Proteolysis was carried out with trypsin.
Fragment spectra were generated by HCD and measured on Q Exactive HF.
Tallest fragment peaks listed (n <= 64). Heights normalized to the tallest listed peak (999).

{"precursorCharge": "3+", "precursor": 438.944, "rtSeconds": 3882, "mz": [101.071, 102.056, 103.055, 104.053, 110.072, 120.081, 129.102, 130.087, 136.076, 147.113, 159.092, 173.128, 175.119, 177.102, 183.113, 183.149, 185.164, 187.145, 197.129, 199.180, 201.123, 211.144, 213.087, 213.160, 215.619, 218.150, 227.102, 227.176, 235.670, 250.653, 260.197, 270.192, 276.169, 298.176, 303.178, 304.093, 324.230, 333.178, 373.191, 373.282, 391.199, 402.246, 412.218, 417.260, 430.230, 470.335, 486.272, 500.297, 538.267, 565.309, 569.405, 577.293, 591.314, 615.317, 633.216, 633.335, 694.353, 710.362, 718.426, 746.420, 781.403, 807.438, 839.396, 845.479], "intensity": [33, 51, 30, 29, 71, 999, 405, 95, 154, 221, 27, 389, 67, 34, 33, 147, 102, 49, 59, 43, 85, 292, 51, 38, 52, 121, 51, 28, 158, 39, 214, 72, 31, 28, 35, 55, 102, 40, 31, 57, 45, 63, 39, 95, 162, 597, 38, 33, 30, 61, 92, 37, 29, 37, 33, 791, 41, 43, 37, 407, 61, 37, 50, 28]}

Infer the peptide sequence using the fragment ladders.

Converting the precursor at m/z 438.944 (3+) to neutral mass gives 1313.810 Da.

Take water plus a proton (19.018) as the start and read the y series from the C-terminus:
y1 147.113: +128.095 = K
y2 260.197: +113.084 = L/I
y3 373.282: +113.085 = L/I
y4 470.335: +97.053 = P
y5 569.405: +99.070 = V
From: last y ion; to: whole peptide (MH+); difference: 745.41 = an unread stretch

With a proton (1.007) as the starting point, the b ladder from the N-terminus reads:
b2 270.192: +269.185 = a gap that may be L/I + R (this step gives no order)
b3 417.260: +147.068 = F
b5 633.335: +216.075 = a gap that may be C + L/I, or D + T, or E + S (this step gives no order)
b6 746.420: +113.085 = L/I

So far the sequence reads [269.185 Da]F[216.075 Da]LVPLLK, with masses in place of the unread parts. L stands for leucine or isoleucine, which have the same mass.

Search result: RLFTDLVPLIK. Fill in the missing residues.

RL weighs 269.185, for the gap of 269.185.
TD weighs 216.075, for the gap of 216.075.
The peptide's calculated mass is 1313.807 Da.

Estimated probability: 99%
Annotation: {"Imm-F": 120.081, "b5": 633.335, "y4": 470.335, "b6": 746.420, "y1-18": 129.102, "internal PL": 211.144, "y1": 147.113, "y2": 260.197, "y4^2+": 235.670, "internal PL-28": 183.149, "internal PLI": 324.230, "b3": 417.260, "y1-17": 130.087, "y5": 569.405, "b2": 270.192, "internal VP": 197.129, "y3": 373.282, "y3^2+": 187.145, "internal LI-28": 199.180, "b4-18^2+": 250.653, "a6": 718.426, "b4-18": 500.297, "internal LI": 227.176}
Likely co-fragmented peptide: VLPSLLEYVQR, 3+, precursor 439.59. Ions: y1 175.119, b2 213.160, y2 303.178, y3 402.246, y4 565.309, y5 694.353, y6 807.438